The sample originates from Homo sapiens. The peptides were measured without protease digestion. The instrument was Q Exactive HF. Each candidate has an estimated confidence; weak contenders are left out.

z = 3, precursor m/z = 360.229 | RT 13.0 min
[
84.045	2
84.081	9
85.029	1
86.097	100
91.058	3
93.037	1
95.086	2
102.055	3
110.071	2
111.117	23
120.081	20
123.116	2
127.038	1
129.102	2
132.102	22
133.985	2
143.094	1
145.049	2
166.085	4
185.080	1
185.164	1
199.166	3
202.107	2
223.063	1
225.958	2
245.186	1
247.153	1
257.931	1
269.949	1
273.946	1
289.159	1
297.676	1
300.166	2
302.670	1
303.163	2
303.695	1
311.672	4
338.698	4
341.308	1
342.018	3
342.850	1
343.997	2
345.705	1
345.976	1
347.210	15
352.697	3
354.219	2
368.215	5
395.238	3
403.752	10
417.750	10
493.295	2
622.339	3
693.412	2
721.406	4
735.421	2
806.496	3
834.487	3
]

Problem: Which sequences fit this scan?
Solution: KARHEVLLI
Estimated probability: 0.98

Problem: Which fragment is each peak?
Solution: 84.045: immonium E-H2O | 84.081: immonium K-NH3 | 86.097: immonium L/I | 102.055: immonium E | 110.071: immonium H | 132.102: y1+ | 245.186: y2+ | 247.153: b4++ | 302.670: b5-H2O++ | 303.163: b5-NH3++ | 311.672: b5++ | 352.697: b6-NH3++ | 354.219: parent-H2O+++ | 417.750: b7++ | 493.295: b4+ | 622.339: b5+ | 693.412: a6+ | 721.406: b6+ | 806.496: a7+ | 834.487: b7+